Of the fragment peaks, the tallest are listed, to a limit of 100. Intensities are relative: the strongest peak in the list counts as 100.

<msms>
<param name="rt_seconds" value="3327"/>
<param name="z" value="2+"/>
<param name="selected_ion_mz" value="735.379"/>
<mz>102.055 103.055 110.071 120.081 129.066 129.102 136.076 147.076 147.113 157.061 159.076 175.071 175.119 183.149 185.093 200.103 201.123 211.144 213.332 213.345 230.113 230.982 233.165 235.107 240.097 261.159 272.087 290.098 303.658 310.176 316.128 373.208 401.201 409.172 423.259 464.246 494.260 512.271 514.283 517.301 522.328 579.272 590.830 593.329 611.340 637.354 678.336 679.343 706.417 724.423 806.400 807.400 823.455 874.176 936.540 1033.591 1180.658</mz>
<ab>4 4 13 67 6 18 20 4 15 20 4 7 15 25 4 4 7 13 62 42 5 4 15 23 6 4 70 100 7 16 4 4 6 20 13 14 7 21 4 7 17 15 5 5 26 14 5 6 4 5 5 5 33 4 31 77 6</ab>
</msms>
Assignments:
m/z 147.113: y1
m/z 310.176: y2
m/z 423.259: y3
m/z 522.328: y4
m/z 637.354: y5
m/z 823.455: y7
m/z 936.540: y8
m/z 1033.591: y9
m/z 517.301: y9^2+
m/z 1180.658: y10
m/z 590.830: y10^2+
m/z 175.071: b2
m/z 290.098: b3
m/z 129.102: y1-18
m/z 157.061: b2-18
m/z 272.087: b3-18
m/z 147.076: a2
m/z 183.149: internal PL-28
m/z 201.123: internal LS
m/z 211.144: internal PL
m/z 401.201: internal SVDV
m/z 512.271: internal PLSVD
m/z 611.340: internal PLSVDV
m/z 120.081: imm(F)
m/z 136.076: imm(Y)
Peptide candidates:
* SSDFPLSVDVIYK | almost certain
Calculated mass: 1468.7450 Da
Matched intensity: 66%
Backbone bonds with an ion: 10 of 12
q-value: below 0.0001
Observed mass: 1468.743 Da
Order not shown by the fragments: S7-V8
Likely also present: FLEQQNQVLQTKWELLQQVDTSTR/4 at m/z 733.89, with y1 175.119, b2 261.159, y4 464.246, y5 579.272, y6 678.336, y7 806.400

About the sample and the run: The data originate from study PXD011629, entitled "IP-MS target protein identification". The sample: material: SDS-PAGE gel band of immunoprecipitate; treatment: immunoprecipitation with monoclonal antibody; extract: antibody pull-down, in-gel digest. Digestion protease: trypsin. Spectra were acquired by HCD fragmentation.